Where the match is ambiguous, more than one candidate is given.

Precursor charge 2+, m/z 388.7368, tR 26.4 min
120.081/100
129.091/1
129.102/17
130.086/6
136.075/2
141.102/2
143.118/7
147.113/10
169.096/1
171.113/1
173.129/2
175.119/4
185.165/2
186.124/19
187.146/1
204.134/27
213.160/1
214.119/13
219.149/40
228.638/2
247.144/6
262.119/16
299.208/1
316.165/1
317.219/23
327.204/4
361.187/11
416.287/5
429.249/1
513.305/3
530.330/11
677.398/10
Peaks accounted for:
mz,ion
147.113,y1 +K
204.134,y2 +G
317.219,y3 +L
416.287,y4 +V
530.330,y5 +N
677.398,y6 +F
247.144,b2 +VF
361.187,b3 +N
129.102,y1-H2O
130.086,y1-NH3
186.124,y2-H2O
299.208,y3-H2O
513.305,y5-NH3
219.149,a2
143.118,int(LG-CO)
171.113,int(LG)
185.165,int(VL-CO)
213.160,int(VL)
214.119,int(NV)
262.119,int(FN)
327.204,int(NVL)
120.081,imm(F)
What it could be: {"VFNVLGK": "near certain"}
Elemental formula: C37H61N9O9; Calculated mass: 775.4592 Da; Mass error: -0.2 ppm; Matched intensity: 95%; Cleavages seen: 6 of 6; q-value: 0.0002; Precursor neutral mass: 775.459 Da

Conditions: The digestion used trypsin. The instrument was Q Exactive HF, and the fragmentation method was HCD.